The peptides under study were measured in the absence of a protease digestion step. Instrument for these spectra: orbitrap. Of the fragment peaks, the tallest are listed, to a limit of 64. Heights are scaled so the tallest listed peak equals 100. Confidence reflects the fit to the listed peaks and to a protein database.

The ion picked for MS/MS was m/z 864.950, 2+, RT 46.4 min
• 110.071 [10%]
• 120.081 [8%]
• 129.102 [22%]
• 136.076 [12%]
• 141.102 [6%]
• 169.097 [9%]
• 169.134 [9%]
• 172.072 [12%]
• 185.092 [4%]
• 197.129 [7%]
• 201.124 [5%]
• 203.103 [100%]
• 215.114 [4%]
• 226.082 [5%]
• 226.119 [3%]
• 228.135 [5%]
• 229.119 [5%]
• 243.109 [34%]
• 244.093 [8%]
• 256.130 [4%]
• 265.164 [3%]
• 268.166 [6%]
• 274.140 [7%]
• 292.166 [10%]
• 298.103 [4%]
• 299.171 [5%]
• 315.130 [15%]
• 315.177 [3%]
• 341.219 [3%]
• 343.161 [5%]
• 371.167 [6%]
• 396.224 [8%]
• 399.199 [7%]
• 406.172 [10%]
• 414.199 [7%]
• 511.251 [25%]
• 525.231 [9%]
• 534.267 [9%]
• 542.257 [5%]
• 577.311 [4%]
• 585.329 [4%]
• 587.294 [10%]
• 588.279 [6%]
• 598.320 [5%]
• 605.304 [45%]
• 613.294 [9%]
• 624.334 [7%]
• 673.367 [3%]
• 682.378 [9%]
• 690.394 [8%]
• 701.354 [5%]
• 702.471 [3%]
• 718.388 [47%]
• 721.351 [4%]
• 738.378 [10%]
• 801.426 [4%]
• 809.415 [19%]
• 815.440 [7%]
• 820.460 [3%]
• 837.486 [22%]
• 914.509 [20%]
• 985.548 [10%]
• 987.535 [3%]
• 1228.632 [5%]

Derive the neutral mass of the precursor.
1727.885 Da, the result of (m/z minus 1.00728) times 2.

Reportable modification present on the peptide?
No reportable modification.

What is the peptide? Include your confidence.
* NGAYKAIPVAQDLNAPS - 99%

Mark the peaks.
203.103 is y(2) | 718.388 is b(7) | 605.304 is b(6) | 243.109 is b(3) | 511.251 is PVAQD internal | 914.509 is b(9) | 315.130 is AQD internal | 172.072 is b(2) | 136.076 is immonium Y | 292.166 is YK internal | 587.294 is b(6)-H2O | 985.548 is b(10) | 406.172 is b(4) | 534.267 is b(5) | 169.097 is AP internal | 169.134 is PV-CO internal | 396.224 is PVAQ internal | 690.394 is a(7) | 244.093 is QD internal | 274.140 is y(3) | 414.199 is VAQD internal | 815.440 is b(8) | 624.334 is PVAQDL internal | 197.129 is PV internal | 268.166 is PVA internal | 588.279 is b(6)-NH3 | 141.102 is AP-CO internal | 1228.632 is b(12) | 226.082 is b(3)-NH3 | 343.161 is DLN internal | 228.135 is LN internal | 201.124 is DL-CO internal | 229.119 is DL internal | 299.171 is VAQ internal | 185.092 is y(2)-H2O | 215.114 is a(3) | 577.311 is a(6) | 256.130 is y(3)-H2O